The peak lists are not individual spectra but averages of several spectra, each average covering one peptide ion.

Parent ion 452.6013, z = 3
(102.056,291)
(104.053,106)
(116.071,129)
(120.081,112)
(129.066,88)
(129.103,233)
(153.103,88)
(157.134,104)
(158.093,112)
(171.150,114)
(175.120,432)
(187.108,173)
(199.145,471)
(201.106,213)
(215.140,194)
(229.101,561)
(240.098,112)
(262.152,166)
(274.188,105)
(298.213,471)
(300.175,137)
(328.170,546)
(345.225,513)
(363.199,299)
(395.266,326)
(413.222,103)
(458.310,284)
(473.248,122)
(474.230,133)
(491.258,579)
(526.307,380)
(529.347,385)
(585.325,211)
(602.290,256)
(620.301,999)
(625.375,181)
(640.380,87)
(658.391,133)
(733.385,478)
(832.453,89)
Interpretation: DVKLEIEAIAVR 0.50 / DVKIEIEAIAVR 0.50
The I/L forms fit the peaks equally well.
Peak annotations for the first candidate: 175.120: y_1; 274.188: y_2; 345.225: y_3; 458.310: y_4; 529.347: y_5; 658.391: y_6; 585.325: b_5; 158.093: y_1-17; 640.380: y_6-18; 187.108: a_2; 102.056: imm E

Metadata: The origin of the sample is Escherichia coli. Peptides were fragmented with HCD.